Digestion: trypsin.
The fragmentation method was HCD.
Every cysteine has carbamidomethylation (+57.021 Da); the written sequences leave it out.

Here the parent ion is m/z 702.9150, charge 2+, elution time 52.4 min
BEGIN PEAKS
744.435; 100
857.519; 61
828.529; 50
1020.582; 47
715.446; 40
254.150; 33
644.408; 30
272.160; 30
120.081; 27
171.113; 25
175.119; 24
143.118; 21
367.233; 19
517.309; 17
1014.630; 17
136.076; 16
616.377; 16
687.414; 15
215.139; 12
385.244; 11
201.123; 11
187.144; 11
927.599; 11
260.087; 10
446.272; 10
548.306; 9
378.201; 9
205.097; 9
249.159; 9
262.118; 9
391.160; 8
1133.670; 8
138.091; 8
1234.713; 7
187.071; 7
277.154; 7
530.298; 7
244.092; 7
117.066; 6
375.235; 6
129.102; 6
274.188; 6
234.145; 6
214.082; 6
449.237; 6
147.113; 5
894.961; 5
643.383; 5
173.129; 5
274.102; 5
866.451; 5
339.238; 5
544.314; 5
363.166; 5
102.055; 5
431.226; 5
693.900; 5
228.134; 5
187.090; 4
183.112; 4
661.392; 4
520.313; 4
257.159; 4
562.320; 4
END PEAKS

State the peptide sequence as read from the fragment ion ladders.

Precursor (2+) at m/z 702.9150: neutral mass 1403.815 Da.

Stepping through the y ions from the C-terminus, beginning from water plus a proton (19.018):
y1 175.119: +156.101 = R
y2 274.188: +99.069 = V
y3 375.235: +101.047 = T
y4 446.272: +71.037 = A
y5 517.309: +71.037 = A
y6 616.377: +99.068 = V
y7 687.414: +71.037 = A
y8 744.435: +57.021 = G
y9 857.519: +113.084 = L/I
y10 1020.582: +163.063 = Y
y11 1133.670: +113.088 = L/I
y12 1234.713: +101.043 = T
Going from the last y ion to the whole peptide (MH+): 170.11 = a gap that may be A + V, or G + L/I (this step gives no order)

b ions read from the N-terminal end; the starting point is a proton (1.007):
b2 171.113: +170.106 = a gap that may be A + V, or G + L/I (this step gives no order)
b3 272.160: +101.047 = T
b4 385.244: +113.084 = L/I
b5 548.306: +163.062 = Y
b6 661.392: +113.086 = L/I

Combined: (170.106 Da)TLYLGAVAATVR. These steps give only the mass of each gap. I and L are not distinguished.

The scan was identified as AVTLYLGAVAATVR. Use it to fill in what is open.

AV weighs 170.106, for the gap of 170.106.
Its calculated mass is 1403.814 Da, and the precursor gives 1403.815.

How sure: 99%
Peak annotations:
175.119: y1
274.188: y2
375.235: y3
446.272: y4
517.309: y5
616.377: y6
687.414: y7
744.435: y8
857.519: y9
1020.582: y10
1133.670: y11
1234.713: y12
171.113: b2
272.160: b3
385.244: b4
548.306: b5
661.392: b6
257.159: y2-17
254.150: b3-18
367.233: b4-18
530.298: b5-18
643.383: b6-18
143.118: a2
520.313: a5
173.129: int VT-28
183.112: int VT-18
187.144: int TL-28
201.123: int VT
215.139: int TL
228.134: int GAV
249.159: int LY-28
277.154: int LY
378.201: int TLY
136.076: imm. Y
Probably co-isolated: FGGESVLAGSIIVR (2+), giving b2 205.097, b3 262.118, b4 391.160, y6 644.408, y7 715.446, y8 828.529, y9 927.599, y10 1014.630